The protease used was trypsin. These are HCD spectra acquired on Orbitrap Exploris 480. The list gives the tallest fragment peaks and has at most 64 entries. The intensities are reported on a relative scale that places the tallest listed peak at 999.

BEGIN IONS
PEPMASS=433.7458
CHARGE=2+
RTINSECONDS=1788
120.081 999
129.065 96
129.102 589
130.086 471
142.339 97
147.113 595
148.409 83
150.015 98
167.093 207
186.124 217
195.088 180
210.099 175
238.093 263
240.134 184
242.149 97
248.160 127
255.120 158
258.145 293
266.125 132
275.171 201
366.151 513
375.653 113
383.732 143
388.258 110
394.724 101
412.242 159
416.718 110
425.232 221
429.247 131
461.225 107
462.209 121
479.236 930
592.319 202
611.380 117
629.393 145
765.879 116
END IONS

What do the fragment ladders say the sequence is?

The neutral mass calculated from the precursor m/z 433.7458 and charge 2+ is 865.477 Da.

Starting from water plus a proton (19.018), the y series reads from the C-terminus:
y1 147.113: +128.095 = K
y2 275.171: +128.058 = Q
y3 388.258: +113.087 = L/I
y5 629.393: +241.135 = possibly L/I + Q (order not shown)
From the end of the y ladder to the whole peptide (MH+): 237.09 = residues not identified by this step

b ladder (N-terminus first), start = proton (1.007):
b 238.093: +237.086 = residues not identified by this step
b 366.151: +128.058 = Q
b 479.236: +113.085 = L/I
b 592.319: +113.083 = L/I
MH+ minus water minus the last b ion: 256.15 = possibly K + Q (order not shown)

Together the steps give (237.086 Da)QLLQK, with each open stretch written as its mass. Leu and Ile weigh the same, so both are written L.

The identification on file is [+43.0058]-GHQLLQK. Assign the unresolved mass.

Gap 237.086 -> [+43.0058]-GH (237.086)
Whole peptide: calculated 865.477 Da, measured 865.477.

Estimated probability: 85%
Annotated peaks:
129.102  y1-H2O
130.086  y1-NH3
147.113  y1
210.099  a2
238.093  b2
242.149  internal QL
258.145  y2-NH3
266.125  internal HQ
275.171  y2
366.151  b3
383.732  y6 2+
388.258  y3
425.232  p-NH3 2+
461.225  b4-H2O
462.209  b4-NH3
479.236  b4
592.319  b5
629.393  y5